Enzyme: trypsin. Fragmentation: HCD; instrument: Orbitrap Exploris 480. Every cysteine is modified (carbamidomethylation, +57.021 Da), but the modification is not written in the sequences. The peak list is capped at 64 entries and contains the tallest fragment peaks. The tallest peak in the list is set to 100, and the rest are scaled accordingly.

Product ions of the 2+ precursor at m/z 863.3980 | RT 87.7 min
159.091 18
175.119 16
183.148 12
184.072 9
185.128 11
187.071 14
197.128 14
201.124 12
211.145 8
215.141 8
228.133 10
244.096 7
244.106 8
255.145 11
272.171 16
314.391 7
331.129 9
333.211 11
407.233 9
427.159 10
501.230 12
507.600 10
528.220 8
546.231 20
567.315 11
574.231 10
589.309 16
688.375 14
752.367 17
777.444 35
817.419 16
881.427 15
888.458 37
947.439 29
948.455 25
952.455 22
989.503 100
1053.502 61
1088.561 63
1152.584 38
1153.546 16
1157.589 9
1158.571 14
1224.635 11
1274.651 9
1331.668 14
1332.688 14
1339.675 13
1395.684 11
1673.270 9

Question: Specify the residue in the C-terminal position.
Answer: Arginine, i.e. R.

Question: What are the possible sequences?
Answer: GSGEGWVTAEYGM(ox)LPR, probability 0.99

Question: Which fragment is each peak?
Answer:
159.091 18 imm(W)
175.119 16 y1
183.148 12 unassigned
184.072 9 b3-H2O
185.128 11 unassigned
187.071 14 unassigned
197.128 14 unassigned
201.124 12 unassigned
211.145 8 unassigned
215.141 8 unassigned
228.133 10 unassigned
244.096 7 int GEG
244.106 8 unassigned
255.145 11 y2-NH3
272.171 16 y2
314.391 7 unassigned
331.129 9 b4
333.211 11 unassigned
407.233 9 unassigned
427.159 10 unassigned
501.230 12 unassigned
507.600 10 unassigned
528.220 8 unassigned
546.231 20 a6
567.315 11 unassigned
574.231 10 b6
589.309 16 y5
688.375 14 y6-CH4SO
752.367 17 y6
777.444 35 unassigned
817.419 16 y7-CH4SO
881.427 15 y7
888.458 37 y8-CH4SO
947.439 29 unassigned
948.455 25 unassigned
952.455 22 y8
989.503 100 y9-CH4SO
1053.502 61 y9
1088.561 63 unassigned
1152.584 38 y10
1153.546 16 unassigned
1157.589 9 unassigned
1158.571 14 unassigned
1224.635 11 unassigned
1274.651 9 y11-CH4SO
1331.668 14 y12-CH4SO
1332.688 14 unassigned
1339.675 13 unassigned
1395.684 11 y12
1673.270 9 unassigned

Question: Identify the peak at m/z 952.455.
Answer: The ion y8 accounts for m/z 952.455: the last 8 residues (AEYGMLPR), charge 1+.

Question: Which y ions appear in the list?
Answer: y1, y2, y5, y6, y7, y8, y9, y10 and y12.